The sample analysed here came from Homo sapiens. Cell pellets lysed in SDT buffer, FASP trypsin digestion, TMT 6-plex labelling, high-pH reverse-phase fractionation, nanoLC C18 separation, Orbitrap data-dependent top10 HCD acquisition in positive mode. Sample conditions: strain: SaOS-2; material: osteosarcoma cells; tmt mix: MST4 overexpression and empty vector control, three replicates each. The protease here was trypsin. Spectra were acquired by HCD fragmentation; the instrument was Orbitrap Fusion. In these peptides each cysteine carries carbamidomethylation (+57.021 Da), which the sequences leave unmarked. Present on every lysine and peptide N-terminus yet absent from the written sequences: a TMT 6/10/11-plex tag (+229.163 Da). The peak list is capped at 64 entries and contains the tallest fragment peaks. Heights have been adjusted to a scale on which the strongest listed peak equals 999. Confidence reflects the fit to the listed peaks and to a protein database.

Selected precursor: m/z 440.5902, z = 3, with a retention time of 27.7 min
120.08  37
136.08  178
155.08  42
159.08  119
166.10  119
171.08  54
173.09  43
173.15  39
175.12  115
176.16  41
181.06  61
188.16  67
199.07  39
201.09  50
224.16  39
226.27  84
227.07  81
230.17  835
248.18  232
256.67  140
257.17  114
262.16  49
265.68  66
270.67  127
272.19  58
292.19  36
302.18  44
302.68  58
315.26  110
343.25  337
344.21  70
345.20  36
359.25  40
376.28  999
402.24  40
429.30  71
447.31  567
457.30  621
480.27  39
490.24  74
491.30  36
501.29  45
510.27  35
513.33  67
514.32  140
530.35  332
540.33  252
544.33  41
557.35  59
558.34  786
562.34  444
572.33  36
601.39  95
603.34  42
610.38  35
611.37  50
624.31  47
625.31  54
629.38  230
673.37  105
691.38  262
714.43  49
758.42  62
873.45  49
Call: LNTAEDAK
Est. probability: 0.99
Could also be: nothing close
Mods: only the fixed ones
Formula: C51[13C]8H100N12[15N]2O19
Explained intensity: 69%
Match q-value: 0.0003
Source protein: Ran GTPase-activating protein 1 (RANGAP1, P46060)
What each peak is: 376.28 is y(1) | 447.31 is y(2) | 224.16 is y(2)++ | 562.34 is y(3) | 691.38 is y(4) | 343.25 is b(1) | 457.30 is b(2) | 558.34 is b(3) | 629.38 is b(4) | 758.42 is b(5) | 873.45 is b(6) | 359.25 is y(1)-NH3 | 544.33 is y(3)-H2O | 673.37 is y(4)-H2O | 540.33 is b(3)-H2O | 611.37 is b(4)-H2O | 315.26 is a(1) | 429.30 is a(2) | 530.35 is a(3) | 601.39 is a(4) | 155.08 is internal TA-H2O | 173.09 is internal TA | 201.09 is internal AE | 230.17 is tag ion